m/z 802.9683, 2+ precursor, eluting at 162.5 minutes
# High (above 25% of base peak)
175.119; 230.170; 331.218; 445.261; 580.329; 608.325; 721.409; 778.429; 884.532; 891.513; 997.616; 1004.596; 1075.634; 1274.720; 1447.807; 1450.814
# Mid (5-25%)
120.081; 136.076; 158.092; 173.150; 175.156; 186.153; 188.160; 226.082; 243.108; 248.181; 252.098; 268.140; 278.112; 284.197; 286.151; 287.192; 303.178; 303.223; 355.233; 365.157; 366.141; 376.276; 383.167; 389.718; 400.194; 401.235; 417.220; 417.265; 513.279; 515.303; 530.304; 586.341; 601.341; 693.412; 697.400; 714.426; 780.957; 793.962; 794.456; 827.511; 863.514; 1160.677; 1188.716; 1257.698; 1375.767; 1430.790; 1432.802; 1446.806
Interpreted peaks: 136.076 = imm. Y, 158.092 = y1-NH3+, 175.119 = y1+, 230.170 = intact tag, 243.108 = NQ internal, 278.112 = NY internal, 284.197 = LGL internal, 286.151 = y2-NH3+, 303.178 = y2+, 303.223 = a1+, 331.218 = b1+, 355.233 = GLLA internal, 400.194 = y3-NH3+, 417.220 = y3+, 417.265 = a2+, 445.261 = b2+, 513.279 = y4-NH3+, 530.304 = y4+, 580.329 = a3+, 601.341 = y5+, 608.325 = b3+, 693.412 = a4+, 697.400 = y6-NH3+, 714.426 = y6+, 721.409 = b4+, 778.429 = b5+, 793.962 = p-H2O++, 794.456 = p-NH3++, 827.511 = y7+, 863.514 = a6+, 884.532 = y8+, 891.513 = b6+, 997.616 = y9+, 1004.596 = b7+, 1075.634 = b8+, 1160.677 = y10+, 1188.716 = b9+, 1257.698 = y11-NH3+, 1274.720 = y11+
Best hit: (tmt)-TNYLGLLAINQR (prob. 99%)
Molecular formula: C69[13C]4H122N19[15N]O20
Calculated monoisotopic mass: 1603.9249 Da
Precursor mass error: -1.8 ppm
Share of listed intensity explained: 71%
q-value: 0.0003
Neutral mass: 1603.922 Da
Order not shown by the fragments: none

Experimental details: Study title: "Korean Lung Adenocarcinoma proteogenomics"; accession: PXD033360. The material is from Homo sapiens. Sample details: material: lung tissue; clinical group: never-smoker lung adenocarcinoma without EGFR or ALK alteration; extract: tryptic peptides, high-pH reversed-phase fraction, global proteome; fraction: 22. Digest: trypsin. Spectra were acquired by HCD fragmentation; the instrument was Q Exactive.